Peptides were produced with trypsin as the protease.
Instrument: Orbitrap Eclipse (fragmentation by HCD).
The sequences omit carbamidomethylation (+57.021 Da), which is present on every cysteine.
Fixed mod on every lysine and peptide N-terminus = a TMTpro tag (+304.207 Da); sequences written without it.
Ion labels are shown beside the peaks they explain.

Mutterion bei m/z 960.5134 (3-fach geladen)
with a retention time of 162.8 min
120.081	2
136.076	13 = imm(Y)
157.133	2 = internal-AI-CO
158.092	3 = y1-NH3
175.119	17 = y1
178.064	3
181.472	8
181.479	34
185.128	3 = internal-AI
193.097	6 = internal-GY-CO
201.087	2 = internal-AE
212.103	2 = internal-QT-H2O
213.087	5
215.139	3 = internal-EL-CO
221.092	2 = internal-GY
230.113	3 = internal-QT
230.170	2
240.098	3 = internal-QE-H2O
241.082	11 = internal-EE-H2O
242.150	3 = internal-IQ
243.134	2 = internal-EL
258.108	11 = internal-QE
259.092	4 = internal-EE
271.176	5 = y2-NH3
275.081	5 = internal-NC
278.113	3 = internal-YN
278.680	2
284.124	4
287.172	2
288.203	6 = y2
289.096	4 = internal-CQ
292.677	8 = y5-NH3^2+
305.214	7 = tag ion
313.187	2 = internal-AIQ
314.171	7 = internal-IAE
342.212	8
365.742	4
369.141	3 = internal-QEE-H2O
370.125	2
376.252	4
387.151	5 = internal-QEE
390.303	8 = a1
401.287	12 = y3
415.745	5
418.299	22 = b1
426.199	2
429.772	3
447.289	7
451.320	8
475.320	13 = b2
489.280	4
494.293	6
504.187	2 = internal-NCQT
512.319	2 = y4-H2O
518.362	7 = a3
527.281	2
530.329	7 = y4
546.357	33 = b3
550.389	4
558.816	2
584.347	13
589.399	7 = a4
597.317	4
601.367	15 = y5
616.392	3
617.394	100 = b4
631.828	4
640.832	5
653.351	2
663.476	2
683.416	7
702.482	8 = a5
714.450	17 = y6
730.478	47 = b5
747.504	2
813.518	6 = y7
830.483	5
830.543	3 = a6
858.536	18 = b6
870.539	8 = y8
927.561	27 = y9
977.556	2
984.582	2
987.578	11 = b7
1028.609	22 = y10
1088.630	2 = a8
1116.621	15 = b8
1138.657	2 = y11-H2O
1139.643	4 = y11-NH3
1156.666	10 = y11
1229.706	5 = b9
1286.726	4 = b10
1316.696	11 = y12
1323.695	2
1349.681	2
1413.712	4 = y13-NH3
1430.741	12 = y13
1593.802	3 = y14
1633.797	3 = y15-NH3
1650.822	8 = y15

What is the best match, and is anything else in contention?
1) IGAAIQEELGYNCQTGGVIAEILR [near certain, 99%]